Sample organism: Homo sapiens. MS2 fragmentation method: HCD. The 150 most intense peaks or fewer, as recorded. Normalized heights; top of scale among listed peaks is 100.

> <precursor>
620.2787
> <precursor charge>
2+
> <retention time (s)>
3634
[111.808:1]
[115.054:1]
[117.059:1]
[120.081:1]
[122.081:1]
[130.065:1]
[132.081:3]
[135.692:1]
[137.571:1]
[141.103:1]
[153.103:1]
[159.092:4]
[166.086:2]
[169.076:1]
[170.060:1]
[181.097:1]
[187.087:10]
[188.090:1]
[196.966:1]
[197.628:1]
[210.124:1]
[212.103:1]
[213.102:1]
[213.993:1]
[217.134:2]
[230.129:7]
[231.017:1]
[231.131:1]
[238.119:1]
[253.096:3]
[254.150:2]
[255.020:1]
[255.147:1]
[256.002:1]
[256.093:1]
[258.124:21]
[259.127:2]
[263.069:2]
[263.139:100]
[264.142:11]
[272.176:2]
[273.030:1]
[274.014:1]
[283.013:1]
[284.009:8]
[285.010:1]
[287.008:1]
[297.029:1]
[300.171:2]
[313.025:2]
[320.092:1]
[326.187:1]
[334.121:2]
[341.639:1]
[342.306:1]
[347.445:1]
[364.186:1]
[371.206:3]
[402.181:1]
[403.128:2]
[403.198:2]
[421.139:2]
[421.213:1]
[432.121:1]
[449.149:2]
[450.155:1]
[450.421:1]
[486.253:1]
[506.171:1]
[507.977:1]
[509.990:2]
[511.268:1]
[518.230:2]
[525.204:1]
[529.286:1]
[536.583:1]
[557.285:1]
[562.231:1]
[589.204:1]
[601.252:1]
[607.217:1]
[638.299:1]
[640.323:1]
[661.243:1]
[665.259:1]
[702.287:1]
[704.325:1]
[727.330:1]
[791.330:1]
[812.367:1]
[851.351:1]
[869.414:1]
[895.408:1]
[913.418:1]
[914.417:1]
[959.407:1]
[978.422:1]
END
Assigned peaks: 120.081 = imm. F; 159.092 = imm. W; 166.086 = y1; 230.129 = a2; 231.131 = a2+i; 258.124 = b2; 259.127 = b2+i; 263.069 = M(+15.99)D internal; 263.139 = y2; 264.142 = y2+i; 272.176 = WL-CO internal; 300.171 = WL internal; 320.092 = M(+15.99)DG internal; 334.121 = WM(+15.99) internal; 364.186 = y3; 371.206 = b3; 403.198 = y4-H2O; 421.139 = M(+15.99)DGT internal; 449.149 = WM(+15.99)D internal; 450.155 = WM(+15.99)D internal+i; 486.253 = WLW internal; 506.171 = WM(+15.99)DG internal; 518.230 = y5-H2O; 557.285 = b4; 562.231 = LWM(+15.99)D internal; 640.323 = b5-CH4SO; 665.259 = y6-H2O; 704.325 = b5; 812.367 = b7-CH4SO; 913.418 = b8-CH4SO; 959.407 = b8-H2O
Best match: AWLWM(+15.99)DGTPF 0.99
Calculated mass: 1238.5430 Da; Precursor error: -0.1 ppm; Intensity explained: 73%; Bond coverage: 7 of 9; Species: Homo sapiens; Stretches of unproven order: A1-W2, D6-G7